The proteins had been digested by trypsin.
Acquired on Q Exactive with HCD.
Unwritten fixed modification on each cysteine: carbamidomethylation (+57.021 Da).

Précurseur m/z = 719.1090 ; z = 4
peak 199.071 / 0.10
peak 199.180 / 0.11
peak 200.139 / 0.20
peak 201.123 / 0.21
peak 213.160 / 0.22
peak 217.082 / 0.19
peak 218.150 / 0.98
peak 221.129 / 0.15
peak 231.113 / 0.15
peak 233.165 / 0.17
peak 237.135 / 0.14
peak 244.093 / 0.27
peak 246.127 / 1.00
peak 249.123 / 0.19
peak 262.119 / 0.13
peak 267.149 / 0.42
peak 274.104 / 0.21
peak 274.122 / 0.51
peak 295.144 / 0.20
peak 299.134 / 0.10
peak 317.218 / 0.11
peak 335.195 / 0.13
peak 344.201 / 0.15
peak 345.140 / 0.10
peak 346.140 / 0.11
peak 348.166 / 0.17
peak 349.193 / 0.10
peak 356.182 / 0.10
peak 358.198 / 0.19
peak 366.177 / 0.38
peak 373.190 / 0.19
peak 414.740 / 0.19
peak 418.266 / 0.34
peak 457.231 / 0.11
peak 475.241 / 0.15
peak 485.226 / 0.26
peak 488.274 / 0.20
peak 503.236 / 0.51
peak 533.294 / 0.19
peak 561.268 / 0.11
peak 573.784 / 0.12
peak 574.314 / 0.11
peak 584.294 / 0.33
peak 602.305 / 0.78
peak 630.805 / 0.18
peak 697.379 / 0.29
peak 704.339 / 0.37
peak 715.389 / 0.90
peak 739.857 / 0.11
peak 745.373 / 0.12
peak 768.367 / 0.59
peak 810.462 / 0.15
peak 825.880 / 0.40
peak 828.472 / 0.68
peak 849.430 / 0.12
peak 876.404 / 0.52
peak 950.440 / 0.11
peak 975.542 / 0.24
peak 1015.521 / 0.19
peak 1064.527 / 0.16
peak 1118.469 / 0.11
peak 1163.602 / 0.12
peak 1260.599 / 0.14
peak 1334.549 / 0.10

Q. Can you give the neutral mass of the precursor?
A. 2872.407 Da, obtained as 4 × (m/z − 1.00728).

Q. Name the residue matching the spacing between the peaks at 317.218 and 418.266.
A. A residue mass of 101.048, that of threonine (T), matches the observed gap of 101.048.

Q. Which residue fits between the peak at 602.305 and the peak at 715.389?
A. Measured gap 113.084 versus residue mass 113.084: a match to leucine or isoleucine (L/I).

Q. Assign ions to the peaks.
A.
218.150 y2
317.218 y3
418.266 y4
533.294 y5
267.149 y5++
745.373 y7
373.190 y7++
1015.521 y10
573.784 y11++
1260.599 y12
630.805 y12++
704.339 y13++
739.857 y14++
768.367 y15++
825.880 y16++
876.404 y17++
366.177 b3
503.236 b4
602.305 b5
715.389 b6
358.198 b6++
828.472 b7
414.740 b7++
975.542 b8
488.274 b8++
200.139 y2-H2O
348.166 b3-H2O
485.226 b4-H2O
584.294 b5-H2O
697.379 b6-H2O
349.193 b6-H2O++
810.462 b7-H2O
201.123 a2
475.241 a4
574.314 a5
199.071 internal TD-H2O
213.160 internal VL
217.082 internal TD
221.129 internal FT-CO
231.113 internal FT-H2O
237.135 internal VH
244.093 internal DGA
249.123 internal FT
262.119 internal FN
274.104 internal TDG
295.144 internal FF
345.140 internal TDGA

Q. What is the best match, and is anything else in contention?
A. EVHHVLIFFTDGAFNMGGRPDDTVAK - very high, 99%

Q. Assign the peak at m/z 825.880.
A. The peak at m/z 825.880 is assigned to y16++, which represents the last 16 residues (DGAFNMGGRPDDTVAK), charge 2+.

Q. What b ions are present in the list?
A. b3, b4, b5, b6, b7 and b8.

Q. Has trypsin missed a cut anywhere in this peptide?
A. No missed sites.